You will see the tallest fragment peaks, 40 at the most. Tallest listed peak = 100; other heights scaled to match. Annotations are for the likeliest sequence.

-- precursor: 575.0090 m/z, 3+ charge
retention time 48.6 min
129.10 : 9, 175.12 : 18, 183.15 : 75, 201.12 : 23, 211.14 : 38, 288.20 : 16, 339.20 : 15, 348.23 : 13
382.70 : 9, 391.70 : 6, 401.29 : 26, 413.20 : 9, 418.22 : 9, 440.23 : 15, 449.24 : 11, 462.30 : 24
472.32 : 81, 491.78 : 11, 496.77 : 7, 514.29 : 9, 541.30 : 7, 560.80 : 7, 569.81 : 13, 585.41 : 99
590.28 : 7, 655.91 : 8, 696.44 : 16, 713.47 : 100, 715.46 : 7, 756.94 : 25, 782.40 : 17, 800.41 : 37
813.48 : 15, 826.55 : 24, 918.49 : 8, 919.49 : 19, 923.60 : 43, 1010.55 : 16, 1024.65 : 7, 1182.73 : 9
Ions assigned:
175.12: y1
288.20: y2
401.29: y3
472.32: y4
585.41: y5
713.47: y6
826.55: y7
923.60: y8
462.30: y8++
1024.65: y9
1182.73: y11
655.91: y12++
756.94: y14++
813.48: y15++
211.14: b2
413.20: b4
541.30: b5
800.41: b8
449.24: b9++
1010.55: b10
569.81: b11++
696.44: y6-NH3
782.40: b8-H2O
391.70: b8-H2O++
440.23: b9-H2O++
496.77: b10-H2O++
560.80: b11-H2O++
183.15: a2
201.12: internal LS
339.20: internal PLQ
Assignment: PLSDKGTTPLQLAIIR
Match probability: 99%
Also possible: none
Elemental formula: C77H135N21O23
Calculated mass: 1722.0040 Da
Bond coverage: 13 of 15
Protein: Ankyrin repeat and SOCS box protein 7 (ASB7, Q9H672)
Residues: 145-160
Protein's organism: Homo sapiens
Observed mass: 1722.005 Da
Order not fixed by the main ion series: S3-D4, G6-T7

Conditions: The biological source of the sample is Homo sapiens. Method used for fragmentation: HCD.